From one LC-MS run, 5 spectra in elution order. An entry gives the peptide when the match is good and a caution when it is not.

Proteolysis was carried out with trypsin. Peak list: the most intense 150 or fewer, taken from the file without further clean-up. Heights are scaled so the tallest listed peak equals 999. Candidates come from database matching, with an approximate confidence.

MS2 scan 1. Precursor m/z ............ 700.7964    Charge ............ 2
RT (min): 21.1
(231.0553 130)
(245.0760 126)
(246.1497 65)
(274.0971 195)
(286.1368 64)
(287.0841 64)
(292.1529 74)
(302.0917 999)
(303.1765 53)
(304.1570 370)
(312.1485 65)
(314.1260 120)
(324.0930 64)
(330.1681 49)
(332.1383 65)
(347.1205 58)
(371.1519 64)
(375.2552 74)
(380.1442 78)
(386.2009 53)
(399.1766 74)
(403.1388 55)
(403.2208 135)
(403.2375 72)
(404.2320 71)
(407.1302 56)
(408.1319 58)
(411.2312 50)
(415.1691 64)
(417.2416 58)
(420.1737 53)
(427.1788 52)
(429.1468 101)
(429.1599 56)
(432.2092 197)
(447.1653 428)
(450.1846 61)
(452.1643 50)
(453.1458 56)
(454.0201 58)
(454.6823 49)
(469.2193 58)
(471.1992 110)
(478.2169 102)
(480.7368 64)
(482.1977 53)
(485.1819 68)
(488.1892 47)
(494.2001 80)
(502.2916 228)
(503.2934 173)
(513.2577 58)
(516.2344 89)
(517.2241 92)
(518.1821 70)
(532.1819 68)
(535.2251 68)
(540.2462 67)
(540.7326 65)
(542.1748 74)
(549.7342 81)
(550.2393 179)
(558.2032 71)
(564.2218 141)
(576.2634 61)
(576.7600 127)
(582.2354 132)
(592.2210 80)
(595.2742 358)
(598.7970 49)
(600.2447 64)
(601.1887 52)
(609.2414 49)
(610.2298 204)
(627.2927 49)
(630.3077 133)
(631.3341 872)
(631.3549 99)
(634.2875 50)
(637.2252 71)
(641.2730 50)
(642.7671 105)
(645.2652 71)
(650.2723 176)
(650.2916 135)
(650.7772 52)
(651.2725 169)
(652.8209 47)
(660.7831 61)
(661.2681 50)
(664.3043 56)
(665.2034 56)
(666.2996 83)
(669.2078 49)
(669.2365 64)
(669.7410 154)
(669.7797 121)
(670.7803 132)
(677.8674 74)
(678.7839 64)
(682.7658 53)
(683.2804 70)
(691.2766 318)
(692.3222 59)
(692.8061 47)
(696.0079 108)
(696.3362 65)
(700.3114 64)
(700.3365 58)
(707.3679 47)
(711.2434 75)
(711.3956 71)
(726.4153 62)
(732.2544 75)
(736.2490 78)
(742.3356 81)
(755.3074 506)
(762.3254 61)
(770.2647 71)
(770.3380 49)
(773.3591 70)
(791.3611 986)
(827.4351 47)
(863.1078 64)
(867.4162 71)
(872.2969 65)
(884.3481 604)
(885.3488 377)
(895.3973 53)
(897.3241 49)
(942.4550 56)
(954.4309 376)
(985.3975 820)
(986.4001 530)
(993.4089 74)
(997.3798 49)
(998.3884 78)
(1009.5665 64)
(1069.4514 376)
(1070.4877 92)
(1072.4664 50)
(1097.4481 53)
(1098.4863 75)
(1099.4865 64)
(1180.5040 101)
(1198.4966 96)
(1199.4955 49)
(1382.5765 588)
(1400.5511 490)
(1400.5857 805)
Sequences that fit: no confident match
Precursor neutral mass: 1399.578 Da

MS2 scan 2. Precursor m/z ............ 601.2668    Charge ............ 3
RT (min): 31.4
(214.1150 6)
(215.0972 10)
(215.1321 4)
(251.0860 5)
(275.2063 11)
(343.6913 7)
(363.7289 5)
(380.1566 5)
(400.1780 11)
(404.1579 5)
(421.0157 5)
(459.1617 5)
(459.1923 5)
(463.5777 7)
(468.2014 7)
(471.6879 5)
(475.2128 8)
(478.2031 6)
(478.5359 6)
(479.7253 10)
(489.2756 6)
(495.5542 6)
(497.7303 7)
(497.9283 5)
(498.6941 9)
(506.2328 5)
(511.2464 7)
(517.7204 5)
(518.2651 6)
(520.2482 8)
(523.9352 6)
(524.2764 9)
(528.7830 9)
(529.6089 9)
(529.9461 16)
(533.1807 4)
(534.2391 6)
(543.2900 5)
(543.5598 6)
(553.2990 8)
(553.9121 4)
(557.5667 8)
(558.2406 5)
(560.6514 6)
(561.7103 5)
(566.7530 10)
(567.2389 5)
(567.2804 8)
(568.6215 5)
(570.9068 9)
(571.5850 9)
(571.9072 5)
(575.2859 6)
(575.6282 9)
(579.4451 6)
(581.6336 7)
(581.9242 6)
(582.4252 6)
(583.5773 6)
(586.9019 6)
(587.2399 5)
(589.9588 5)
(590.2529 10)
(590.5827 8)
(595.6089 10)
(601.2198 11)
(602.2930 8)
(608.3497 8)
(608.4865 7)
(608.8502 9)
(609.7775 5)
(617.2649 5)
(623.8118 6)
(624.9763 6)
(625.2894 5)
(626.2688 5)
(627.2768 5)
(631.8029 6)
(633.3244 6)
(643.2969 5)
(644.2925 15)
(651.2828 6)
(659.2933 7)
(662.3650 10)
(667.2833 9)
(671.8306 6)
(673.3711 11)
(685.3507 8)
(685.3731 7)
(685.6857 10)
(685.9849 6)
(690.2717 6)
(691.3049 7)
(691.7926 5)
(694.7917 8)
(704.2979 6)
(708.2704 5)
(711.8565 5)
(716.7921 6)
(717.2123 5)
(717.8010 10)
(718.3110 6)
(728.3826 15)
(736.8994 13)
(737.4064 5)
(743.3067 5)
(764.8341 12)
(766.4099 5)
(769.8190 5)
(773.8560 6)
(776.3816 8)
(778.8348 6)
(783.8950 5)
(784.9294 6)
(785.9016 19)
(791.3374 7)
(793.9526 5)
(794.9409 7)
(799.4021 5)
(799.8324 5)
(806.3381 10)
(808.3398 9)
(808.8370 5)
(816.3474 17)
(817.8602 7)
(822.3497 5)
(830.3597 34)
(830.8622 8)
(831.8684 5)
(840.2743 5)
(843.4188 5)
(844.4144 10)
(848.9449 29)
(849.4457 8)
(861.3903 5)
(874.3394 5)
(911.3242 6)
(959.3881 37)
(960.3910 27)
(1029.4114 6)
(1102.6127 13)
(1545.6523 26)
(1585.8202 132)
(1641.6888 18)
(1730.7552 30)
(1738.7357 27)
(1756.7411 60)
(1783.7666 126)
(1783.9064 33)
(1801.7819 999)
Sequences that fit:
  AANLDAIHDTVHEMAR, carrying a calcium ion in place of two protons (+37.947 Da) at an undetermined site [40%]
Precursor neutral mass: 1800.779 Da
Explained peaks: b5-NH3 = 468.2014, b9-NH3^2+ = 471.6879, y8^2+ = 498.6941, y4 = 506.2328, y14^3+ = 553.9121, y5-H2O = 625.2894, y5-NH3 = 626.2688, y5 = 643.2969, y11^2+ = 659.2933, b13-H2O^2+ = 704.2979, y12^2+ = 716.7921, y13-NH3^2+ = 764.8341, b14-H2O^2+ = 769.8190, b14^2+ = 778.8348, y14^2+ = 830.3597, y14^2+ M+1 = 830.8622, y7 = 843.4188, b9 = 959.3881, b9 M+1 = 960.3910, y13 = 1545.6523, y14-H2O = 1641.6888, y15 = 1730.7552

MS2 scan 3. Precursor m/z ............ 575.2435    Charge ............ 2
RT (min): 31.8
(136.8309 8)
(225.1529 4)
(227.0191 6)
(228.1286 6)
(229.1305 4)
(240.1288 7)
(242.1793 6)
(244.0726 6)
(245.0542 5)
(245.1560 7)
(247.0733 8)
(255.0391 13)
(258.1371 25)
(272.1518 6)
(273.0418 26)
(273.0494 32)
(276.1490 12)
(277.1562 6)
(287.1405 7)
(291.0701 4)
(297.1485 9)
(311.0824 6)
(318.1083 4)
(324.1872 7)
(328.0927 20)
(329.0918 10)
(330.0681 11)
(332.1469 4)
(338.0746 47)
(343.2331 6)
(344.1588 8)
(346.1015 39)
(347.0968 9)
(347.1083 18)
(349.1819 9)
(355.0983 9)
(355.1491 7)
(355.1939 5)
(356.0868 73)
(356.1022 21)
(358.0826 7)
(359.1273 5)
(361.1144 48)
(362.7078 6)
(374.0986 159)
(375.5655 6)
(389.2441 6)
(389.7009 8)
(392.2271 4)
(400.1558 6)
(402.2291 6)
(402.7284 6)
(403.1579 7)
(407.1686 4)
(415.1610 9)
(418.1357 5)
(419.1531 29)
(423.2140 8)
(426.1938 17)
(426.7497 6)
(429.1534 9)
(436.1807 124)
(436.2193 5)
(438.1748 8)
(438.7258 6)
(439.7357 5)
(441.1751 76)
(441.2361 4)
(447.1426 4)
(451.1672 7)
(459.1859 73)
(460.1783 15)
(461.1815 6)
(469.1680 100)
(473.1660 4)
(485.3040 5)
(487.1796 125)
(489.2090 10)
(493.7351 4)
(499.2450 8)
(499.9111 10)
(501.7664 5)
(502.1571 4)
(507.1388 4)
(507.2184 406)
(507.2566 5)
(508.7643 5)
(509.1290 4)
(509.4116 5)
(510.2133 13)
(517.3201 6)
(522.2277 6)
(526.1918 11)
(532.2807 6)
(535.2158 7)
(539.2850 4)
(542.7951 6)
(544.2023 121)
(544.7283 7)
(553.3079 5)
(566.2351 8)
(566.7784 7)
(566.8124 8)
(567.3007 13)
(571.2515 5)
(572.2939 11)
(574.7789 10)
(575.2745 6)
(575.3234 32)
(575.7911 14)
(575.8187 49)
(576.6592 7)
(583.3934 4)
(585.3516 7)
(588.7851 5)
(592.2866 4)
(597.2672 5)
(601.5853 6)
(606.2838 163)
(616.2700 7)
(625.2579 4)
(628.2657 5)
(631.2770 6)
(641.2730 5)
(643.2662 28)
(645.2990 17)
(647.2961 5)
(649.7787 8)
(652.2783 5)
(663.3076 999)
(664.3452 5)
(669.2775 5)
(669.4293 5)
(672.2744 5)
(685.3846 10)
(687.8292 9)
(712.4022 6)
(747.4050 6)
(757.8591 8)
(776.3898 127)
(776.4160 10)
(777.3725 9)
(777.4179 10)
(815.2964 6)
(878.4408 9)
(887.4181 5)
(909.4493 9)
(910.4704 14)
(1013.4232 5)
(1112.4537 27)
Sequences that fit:
  C(+39.99)ETLGVAC(+57.02)EK [75%]
Precursor neutral mass: 1148.472 Da
Explained peaks: a2 = 245.0542, b2-H2O = 255.0391, b2 = 273.0494, y2 = 276.1490, a3 = 346.1015, a3 M+1 = 347.1083, b3-H2O = 356.0868, internal AC(+57.02)E = 361.1144, b3 = 374.0986, y3-NH3 = 419.1531, y3 = 436.1807, a4 = 459.1859, internal VAC(+57.02)E = 460.1783, internal VAC(+57.02)E M+1 = 461.1815, b4-H2O = 469.1680, b4 = 487.1796, y4-H2O = 489.2090, y4 = 507.2184, b5-H2O = 526.1918, b5 = 544.2023, p-H2O^2+ = 566.2351, y5 = 606.2838, b6-H2O = 625.2579, b6 = 643.2662, y6-H2O = 645.2990, y6 = 663.3076, y7 = 776.3898

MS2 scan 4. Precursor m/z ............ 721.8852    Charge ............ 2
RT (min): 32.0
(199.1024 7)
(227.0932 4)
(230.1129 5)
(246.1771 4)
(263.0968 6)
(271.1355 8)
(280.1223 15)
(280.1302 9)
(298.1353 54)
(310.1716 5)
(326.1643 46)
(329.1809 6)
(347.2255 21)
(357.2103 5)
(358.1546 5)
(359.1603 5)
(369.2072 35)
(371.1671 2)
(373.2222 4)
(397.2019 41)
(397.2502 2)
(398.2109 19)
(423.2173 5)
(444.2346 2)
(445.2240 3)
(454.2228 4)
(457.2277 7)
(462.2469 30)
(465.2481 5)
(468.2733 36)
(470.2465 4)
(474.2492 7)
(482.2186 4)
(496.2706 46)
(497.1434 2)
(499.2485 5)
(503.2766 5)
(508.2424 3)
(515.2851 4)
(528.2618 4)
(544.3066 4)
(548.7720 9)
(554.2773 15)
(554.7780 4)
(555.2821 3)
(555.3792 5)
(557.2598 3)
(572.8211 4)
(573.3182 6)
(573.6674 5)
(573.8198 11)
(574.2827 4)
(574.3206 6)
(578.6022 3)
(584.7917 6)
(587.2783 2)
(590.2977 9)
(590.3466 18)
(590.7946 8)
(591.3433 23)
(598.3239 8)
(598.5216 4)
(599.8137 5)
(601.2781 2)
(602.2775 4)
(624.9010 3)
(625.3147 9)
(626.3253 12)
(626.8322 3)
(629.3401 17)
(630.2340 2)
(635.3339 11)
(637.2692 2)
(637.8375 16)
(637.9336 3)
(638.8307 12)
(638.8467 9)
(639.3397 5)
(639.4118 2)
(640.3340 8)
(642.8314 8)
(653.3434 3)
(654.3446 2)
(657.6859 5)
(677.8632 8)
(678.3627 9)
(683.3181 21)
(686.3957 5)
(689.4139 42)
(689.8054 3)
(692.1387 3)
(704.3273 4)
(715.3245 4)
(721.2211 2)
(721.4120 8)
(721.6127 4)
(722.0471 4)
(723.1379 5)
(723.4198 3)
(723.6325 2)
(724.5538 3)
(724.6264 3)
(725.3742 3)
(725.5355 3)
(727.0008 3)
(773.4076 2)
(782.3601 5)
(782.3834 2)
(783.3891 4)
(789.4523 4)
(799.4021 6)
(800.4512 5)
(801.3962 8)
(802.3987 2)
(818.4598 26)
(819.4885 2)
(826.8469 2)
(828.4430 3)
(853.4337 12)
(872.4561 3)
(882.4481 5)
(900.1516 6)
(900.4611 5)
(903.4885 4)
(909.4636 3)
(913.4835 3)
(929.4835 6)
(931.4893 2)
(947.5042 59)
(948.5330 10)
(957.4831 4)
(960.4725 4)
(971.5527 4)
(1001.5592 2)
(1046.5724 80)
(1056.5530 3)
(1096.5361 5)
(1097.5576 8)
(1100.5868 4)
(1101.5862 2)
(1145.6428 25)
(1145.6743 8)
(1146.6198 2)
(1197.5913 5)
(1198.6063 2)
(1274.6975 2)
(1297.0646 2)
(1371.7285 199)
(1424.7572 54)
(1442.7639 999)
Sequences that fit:
  APEVVEEVKN(+0.98)TVK [98%]
Molecular formula: C63H107N15O23 | Mass error: -7.3 ppm | Precursor neutral mass: 1441.756 Da | Order not shown by the fragments: V12-K13
Explained peaks: y2 = 246.1771, b3-H2O = 280.1302, b3 = 298.1353, y3 = 347.2255, internal EVK = 357.2103, b4 = 397.2019, y4-H2O = 444.2346, y4-NH3 = 445.2240, internal EVVE = 457.2277, y4 = 462.2469, y8-H2O^2+ = 465.2481, y8^2+ = 474.2492, b5 = 496.2706, b10^2+ = 548.7720, internal PEVVE = 554.2773, internal PEVVE M+1 = 555.2821, y10^2+ = 573.3182, b11-H2O^2+ = 590.2977, y5 = 590.3466, b11-H2O^2+ M+1 = 590.7946, b6 = 625.3147, y11-NH3^2+ = 629.3401, y11^2+ = 637.8375, y12-NH3^2+ = 677.8632, y12-NH3^2+ M+1 = 678.3627, internal PEVVEE = 683.3181, y6 = 689.4139, y7-H2O = 800.4512, y7 = 818.4598, b8 = 853.4337, y8-H2O = 929.4835, y8 = 947.5042, y9 = 1046.5724, b10 = 1096.5361, y10 = 1145.6428, b11 = 1197.5913, y11 = 1274.6975, y12 = 1371.7285, p = 1442.7639

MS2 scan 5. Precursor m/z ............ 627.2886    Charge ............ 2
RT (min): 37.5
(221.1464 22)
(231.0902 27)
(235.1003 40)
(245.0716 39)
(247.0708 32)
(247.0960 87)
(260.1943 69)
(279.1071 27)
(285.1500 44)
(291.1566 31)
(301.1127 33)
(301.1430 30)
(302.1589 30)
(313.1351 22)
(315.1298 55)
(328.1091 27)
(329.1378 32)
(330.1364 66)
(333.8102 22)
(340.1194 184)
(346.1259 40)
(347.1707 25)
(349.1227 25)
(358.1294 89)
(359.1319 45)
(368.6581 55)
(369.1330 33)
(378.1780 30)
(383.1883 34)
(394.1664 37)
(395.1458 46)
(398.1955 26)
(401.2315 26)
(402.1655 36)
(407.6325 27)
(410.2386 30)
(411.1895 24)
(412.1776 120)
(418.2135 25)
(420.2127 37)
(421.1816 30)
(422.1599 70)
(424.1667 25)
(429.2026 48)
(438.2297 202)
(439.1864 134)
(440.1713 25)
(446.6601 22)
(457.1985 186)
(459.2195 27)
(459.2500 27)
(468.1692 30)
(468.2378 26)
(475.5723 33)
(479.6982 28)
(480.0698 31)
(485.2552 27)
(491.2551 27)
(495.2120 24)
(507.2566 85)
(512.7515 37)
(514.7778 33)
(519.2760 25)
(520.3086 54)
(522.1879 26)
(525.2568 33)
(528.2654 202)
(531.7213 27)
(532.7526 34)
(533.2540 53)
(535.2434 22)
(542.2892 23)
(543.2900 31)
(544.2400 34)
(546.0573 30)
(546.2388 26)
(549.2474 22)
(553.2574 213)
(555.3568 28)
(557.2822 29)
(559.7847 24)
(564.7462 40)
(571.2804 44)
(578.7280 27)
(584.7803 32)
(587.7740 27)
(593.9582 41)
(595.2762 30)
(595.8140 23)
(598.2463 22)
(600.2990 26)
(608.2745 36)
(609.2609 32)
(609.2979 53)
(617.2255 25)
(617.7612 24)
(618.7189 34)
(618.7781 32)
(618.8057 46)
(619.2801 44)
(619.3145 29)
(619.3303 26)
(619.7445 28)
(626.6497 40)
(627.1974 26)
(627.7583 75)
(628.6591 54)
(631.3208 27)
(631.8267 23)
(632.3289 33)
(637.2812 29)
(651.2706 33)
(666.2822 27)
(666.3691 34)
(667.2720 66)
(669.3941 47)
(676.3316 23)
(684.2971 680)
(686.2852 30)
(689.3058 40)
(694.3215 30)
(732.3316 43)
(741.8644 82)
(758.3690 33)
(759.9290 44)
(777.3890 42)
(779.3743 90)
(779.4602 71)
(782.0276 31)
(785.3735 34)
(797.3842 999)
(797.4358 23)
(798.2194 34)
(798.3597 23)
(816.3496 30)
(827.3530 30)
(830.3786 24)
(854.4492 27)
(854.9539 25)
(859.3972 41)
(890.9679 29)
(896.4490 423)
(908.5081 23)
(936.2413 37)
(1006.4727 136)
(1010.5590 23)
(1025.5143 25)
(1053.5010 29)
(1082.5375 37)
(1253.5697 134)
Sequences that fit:
  GDGQVIMDFSGK [99%]
Molecular formula: C53H84N14O19S | Mass error: -10.5 ppm | Precursor neutral mass: 1252.563 Da | Order not shown by the fragments: G1-G3, F9-K12
Explained peaks: internal MD = 247.0708, internal DGQ = 301.1127, a4 = 330.1364, b4-H2O = 340.1194, b4 = 358.1294, b4 M+1 = 359.1319, y4-H2O = 420.2127, a5 = 429.2026, y4 = 438.2297, b5-H2O = 439.1864, b5-NH3 = 440.1713, b5 = 457.1985, y9^2+ = 512.7515, y10-NH3^2+ = 532.7526, y5-H2O = 535.2434, y5 = 553.2574, p-NH3^2+ = 618.7781, p-NH3^2+ M+1 = 619.2801, y6-H2O = 666.2822, y6-NH3 = 667.2720, y6 = 684.2971, y7-H2O = 779.3743, y7 = 797.3842, b8 = 816.3496, y8 = 896.4490, p = 1253.5697